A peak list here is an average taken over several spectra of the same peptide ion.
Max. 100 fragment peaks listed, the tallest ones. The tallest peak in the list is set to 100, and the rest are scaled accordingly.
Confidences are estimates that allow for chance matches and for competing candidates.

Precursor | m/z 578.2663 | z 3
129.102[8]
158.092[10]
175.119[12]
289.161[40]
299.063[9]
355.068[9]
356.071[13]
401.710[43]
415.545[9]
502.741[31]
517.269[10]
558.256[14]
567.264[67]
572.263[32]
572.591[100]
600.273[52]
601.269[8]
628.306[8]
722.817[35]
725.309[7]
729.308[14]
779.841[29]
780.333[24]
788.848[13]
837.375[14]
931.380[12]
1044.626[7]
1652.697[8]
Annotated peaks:
158.092,y1-NH3
175.119,y1
289.161,y3
401.710,y7++
502.741,y9++
517.269,y5
558.256,y10-H2O++
567.264,y10++
572.263,prec-H2O+++
572.591,prec-NH3+++
600.273,b5
601.269,b5 M+1
628.306,y6-H2O
722.817,b12++
729.308,b6
779.841,b14++
780.333,y14-NH3++
788.848,y14++
931.380,b8
Best candidate: RQAEDESDREVEGGR, probability 99%
Modified residues: none
Formula: C66H109N25O30
Calculated mass: 1731.7772 Da
Source protein: Translation initiation factor IF-2 (infB, P0A705)
Residues: 237-251
Residues the ladder does not order: Q2-D5, S7-D8, R9-E10, V11-E12

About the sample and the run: The specimen is from Escherichia coli. Fragmentation: HCD.